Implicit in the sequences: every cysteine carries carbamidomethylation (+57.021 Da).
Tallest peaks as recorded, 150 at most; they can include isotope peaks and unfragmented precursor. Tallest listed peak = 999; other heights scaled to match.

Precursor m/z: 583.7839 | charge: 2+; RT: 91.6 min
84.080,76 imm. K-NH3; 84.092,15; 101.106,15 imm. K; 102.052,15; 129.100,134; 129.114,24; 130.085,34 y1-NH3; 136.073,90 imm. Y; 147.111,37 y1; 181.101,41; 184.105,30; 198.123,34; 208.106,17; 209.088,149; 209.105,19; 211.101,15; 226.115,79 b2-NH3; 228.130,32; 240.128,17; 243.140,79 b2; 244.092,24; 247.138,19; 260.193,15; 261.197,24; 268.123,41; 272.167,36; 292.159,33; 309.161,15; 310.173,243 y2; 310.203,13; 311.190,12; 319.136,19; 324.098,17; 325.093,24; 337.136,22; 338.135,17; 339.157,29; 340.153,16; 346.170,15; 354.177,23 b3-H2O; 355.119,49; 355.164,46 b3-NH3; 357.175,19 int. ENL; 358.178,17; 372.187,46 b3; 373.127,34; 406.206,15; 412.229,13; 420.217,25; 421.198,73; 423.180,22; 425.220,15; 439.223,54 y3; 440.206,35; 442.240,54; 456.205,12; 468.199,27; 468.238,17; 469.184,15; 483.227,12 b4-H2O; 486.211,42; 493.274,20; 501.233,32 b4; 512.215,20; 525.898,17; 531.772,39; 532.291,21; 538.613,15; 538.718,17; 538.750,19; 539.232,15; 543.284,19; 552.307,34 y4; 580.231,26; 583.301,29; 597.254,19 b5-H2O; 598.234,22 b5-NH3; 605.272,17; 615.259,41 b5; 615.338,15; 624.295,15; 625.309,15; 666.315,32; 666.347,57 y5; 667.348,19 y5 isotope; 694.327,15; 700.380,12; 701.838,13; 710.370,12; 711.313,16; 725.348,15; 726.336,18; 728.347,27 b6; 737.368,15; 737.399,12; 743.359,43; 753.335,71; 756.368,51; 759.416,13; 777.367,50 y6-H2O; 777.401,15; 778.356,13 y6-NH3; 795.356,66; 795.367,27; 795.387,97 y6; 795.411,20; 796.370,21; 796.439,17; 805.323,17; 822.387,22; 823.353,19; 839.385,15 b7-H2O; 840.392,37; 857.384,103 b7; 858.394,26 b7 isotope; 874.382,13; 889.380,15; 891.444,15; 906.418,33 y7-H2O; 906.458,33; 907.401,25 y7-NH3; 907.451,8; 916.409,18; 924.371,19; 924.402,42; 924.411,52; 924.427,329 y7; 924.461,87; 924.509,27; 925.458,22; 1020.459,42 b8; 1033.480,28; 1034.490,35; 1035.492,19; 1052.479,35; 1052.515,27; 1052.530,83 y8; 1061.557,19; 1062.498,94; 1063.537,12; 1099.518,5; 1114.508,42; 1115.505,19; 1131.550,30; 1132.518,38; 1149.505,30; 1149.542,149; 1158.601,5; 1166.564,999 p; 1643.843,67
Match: NKEENLEYK
Estimated confidence: confident, 99%
Also possible: -
Calculated monoisotopic mass: 1165.5615 Da | Error: -7.1 ppm | Precursor neutral mass: 1165.553 Da | Order not shown by the fragments: none

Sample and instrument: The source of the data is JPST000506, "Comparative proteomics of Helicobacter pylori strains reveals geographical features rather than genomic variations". Experimental condition: organism: Helicobacter pylori. The proteins had been digested by trypsin.